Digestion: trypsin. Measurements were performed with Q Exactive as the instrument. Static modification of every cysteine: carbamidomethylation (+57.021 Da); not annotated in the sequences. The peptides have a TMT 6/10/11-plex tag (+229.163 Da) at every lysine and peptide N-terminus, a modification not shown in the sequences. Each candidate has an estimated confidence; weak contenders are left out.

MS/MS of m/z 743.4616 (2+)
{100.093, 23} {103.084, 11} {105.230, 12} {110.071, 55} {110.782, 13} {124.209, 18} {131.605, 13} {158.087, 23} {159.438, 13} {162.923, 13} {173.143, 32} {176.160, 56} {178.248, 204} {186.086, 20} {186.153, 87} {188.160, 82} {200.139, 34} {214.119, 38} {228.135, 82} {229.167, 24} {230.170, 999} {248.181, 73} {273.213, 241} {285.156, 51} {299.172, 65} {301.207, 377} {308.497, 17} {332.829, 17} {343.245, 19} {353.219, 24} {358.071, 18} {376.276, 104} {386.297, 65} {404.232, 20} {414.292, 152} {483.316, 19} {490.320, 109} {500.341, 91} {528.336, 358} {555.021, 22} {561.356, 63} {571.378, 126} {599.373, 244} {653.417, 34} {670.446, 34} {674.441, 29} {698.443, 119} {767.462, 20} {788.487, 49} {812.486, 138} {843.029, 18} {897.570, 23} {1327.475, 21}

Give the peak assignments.
186.09 internal NA; 200.14 internal LN-28; 214.12 internal VN; 228.14 internal LN; 230.17 tag ion; 273.21 a1; 285.16 internal NAV; 299.17 internal LNA; 301.21 b1; 376.28 y1; 386.30 a2; 414.29 b2; 490.32 y2; 500.34 a3; 528.34 b3; 561.36 y3; 571.38 a4; 599.37 b4; 670.45 a5; 674.44 y4; 698.44 b5; 788.49 y5; 812.49 b6

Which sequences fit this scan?
ALNAVNLANK (very high, 99%)

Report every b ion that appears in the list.
b1, b2, b3, b4, b5 and b6.

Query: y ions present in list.
y1, y2, y3, y4 and y5.